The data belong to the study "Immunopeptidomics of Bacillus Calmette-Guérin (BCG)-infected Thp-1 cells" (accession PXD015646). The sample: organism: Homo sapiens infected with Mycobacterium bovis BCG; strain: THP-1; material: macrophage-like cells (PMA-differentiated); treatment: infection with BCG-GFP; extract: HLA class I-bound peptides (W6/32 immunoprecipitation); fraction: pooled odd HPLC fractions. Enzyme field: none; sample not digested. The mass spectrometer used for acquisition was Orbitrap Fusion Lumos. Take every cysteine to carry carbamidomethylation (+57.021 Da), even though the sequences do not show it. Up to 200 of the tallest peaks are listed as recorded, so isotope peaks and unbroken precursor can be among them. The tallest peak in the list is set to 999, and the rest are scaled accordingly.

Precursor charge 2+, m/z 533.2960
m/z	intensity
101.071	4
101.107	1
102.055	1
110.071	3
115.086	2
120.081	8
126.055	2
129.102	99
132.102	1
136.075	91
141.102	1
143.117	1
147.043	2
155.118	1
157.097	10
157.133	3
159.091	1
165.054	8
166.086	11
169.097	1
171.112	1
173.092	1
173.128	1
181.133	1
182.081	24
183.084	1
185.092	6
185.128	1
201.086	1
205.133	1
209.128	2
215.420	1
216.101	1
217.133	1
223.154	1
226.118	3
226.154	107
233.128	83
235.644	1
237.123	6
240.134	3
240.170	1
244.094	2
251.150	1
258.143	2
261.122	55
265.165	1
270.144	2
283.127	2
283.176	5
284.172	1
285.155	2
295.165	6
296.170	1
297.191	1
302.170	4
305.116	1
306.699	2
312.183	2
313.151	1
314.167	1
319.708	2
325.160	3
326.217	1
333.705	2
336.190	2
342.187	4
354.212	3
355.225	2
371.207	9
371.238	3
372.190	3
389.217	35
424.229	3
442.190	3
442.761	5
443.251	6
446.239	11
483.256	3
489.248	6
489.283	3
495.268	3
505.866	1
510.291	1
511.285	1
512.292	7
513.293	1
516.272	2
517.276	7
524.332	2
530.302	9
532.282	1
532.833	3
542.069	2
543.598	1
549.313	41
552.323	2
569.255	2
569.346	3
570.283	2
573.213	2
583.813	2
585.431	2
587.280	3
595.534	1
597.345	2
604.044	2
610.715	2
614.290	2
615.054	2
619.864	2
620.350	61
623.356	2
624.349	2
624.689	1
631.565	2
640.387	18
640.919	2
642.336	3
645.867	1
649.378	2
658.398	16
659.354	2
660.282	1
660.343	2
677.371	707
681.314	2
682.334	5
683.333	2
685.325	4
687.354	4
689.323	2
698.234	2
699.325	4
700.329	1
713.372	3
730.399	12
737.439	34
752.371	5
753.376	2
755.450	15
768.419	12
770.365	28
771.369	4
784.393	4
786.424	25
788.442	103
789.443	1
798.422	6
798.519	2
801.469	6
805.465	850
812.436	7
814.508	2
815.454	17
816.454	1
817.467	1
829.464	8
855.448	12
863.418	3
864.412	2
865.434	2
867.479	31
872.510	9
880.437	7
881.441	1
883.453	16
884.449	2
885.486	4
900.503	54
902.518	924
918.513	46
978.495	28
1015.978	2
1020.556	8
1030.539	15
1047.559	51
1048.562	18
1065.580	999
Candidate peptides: {"YPKGAGRVAF": "99%"}
Modified residues: none; Calculated mass: 1064.5767 Da; Explained intensity: 84%; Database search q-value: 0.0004; Observed mass: 1064.577 Da
What each peak is: 101.107 is imm. K, 120.081 is imm. F, 136.075 is imm. Y, 143.117 is internal VA-CO, 166.086 is y1, 171.112 is internal VA, 226.154 is internal PK, 233.128 is a2, 237.123 is y2, 261.122 is b2, 283.176 is internal PKG, 336.190 is y3, 342.187 is internal GAGR, 354.212 is internal PKGA, 371.207 is b3-H2O, 372.190 is b3-NH3, 389.217 is b3, 443.251 is y9-NH3²⁺, 446.239 is b4, 489.283 is a5, 517.276 is b5, 549.313 is y5, 620.350 is y6, 660.343 is y7-NH3, 677.371 is y7, 713.372 is b7-NH3, 730.399 is b7, 788.442 is y8-NH3, 789.443 is y8-NH3 isotope, 801.469 is a8, 805.465 is y8, 812.436 is b8-NH3, 829.464 is b8, 872.510 is a9, 885.486 is y9-NH3, 900.503 is b9, 902.518 is y9, 1065.580 is precursor